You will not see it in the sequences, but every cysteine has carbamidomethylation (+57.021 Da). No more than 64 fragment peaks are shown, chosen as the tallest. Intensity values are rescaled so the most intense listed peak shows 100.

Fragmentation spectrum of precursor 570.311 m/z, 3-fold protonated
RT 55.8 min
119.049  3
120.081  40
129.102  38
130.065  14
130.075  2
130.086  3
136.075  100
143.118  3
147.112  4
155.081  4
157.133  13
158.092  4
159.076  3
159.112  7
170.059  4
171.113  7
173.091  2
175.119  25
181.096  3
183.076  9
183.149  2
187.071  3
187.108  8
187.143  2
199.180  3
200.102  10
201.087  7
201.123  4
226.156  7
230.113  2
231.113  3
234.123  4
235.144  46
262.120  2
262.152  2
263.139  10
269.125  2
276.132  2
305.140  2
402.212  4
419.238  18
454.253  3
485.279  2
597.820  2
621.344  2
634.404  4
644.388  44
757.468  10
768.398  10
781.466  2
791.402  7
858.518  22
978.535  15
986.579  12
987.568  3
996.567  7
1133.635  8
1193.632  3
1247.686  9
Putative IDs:
1. YVAQNFQTLPKPFR - secure
PTMs: none; Elemental formula: C81H121N21O20; Explained intensity: 65%; Backbone bonds with an ion: 9 of 13; From protein: Histidine--tRNA ligase (hisS, N0B5Y4); Residues: 113-126; Residues whose order the peaks leave open: Y1-V2, A3-Q4, P10-K11, P12-F13
What each peak is: imm Y (136.075) | a2 (235.144) | y5 (644.388) | imm F (120.081) | y1 (175.119) | y7 (858.518) | y3 (419.238) | y8 (986.579) | y6 (757.468) | int AQ (200.102) | b2 (263.139) | y10 (1247.686) | y9 (1133.635) | int VA (171.113) | int PK (226.156) | int NF-28 (234.123) | y3-17 (402.212) | y1-17 (158.092) | int VA-28 (143.118) | int QT (230.113) | y8-17^2 (485.279) | int NF (262.120) | int FQ (276.132)

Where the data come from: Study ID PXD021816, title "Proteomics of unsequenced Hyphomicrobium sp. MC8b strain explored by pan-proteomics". The sample originates from Hyphomicrobium sp. MC8b. Differential label-free shotgun proteomics of the unsequenced dichloromethane-degrading bacterium Hyphomicrobium sp. MC8b grown with dichloromethane or methanol as sole carbon source (five biological replicates each in the study), searched against a pan-proteome database of 13 Hyphomicrobium genomes. The aim was to identify proteins needed for dichloromethane degradation, notably the DcmA dehalogenase. Experimental condition: strain: MC8b; material: cells; medium: mineral minimal medium; time: exponential phase; genome: PRJEB40967. The protease used was trypsin. Tandem mass spectra were obtained on Q Exactive HF.